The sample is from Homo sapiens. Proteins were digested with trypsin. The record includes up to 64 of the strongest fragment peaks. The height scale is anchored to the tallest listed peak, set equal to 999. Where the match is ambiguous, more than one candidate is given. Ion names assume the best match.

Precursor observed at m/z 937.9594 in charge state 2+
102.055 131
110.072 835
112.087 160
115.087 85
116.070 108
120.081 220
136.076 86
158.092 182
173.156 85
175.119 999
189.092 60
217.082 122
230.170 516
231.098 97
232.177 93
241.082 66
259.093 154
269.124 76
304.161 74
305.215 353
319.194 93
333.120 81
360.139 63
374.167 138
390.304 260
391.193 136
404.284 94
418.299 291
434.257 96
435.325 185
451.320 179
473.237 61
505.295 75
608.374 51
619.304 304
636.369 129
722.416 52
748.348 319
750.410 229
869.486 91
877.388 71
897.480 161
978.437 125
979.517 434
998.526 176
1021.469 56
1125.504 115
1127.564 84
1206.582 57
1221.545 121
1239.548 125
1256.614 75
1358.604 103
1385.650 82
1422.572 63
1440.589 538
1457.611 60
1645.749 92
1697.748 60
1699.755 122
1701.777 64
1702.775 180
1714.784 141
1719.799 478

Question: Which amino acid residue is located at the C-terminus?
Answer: Arginine, R.

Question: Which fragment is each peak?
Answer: y1 +R (175.119); y2 +E (304.161); y3 +S (391.193); y5 +EV (619.304); y6 +E (748.348); y7 +E (877.388); y8 +T (978.437); y9 +F (1125.504); y10 +N (1239.548); y11 +W(+31.99) (1457.611); b1 +(+304.21)-L (418.299); b2 +W(+31.99) (636.369); b3 +N (750.410); b4 +F (897.480); b5 +T (998.526); b6 +E (1127.564); b7 +E (1256.614); b8 +E (1385.650); y1-NH3 (158.092); y3-NH3 (374.167); y4-NH3 (473.237); y10-H2O (1221.545); y11-NH3 (1440.589); a1 (390.304); a2 (608.374); a3 (722.416); a4 (869.486); int SE (217.082); int TE (231.098); int EE-H2O (241.082); int EE (259.093); int W(+31.99)N (333.120); int TEE (360.139); imm. E (102.055); imm. R-NH3 (112.087); imm. F (120.081); intact tag (305.215)

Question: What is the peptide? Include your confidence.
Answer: (+304.21)-LW(+31.99)NFTEEEVSER
Confidence: high, 90%

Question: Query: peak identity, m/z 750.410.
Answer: The ion b3 gives the peak at m/z 750.410; it corresponds to the first 3 residues (LWN), charge 1+.

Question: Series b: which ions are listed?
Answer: b1, b2, b3, b4, b5, b6, b7 and b8.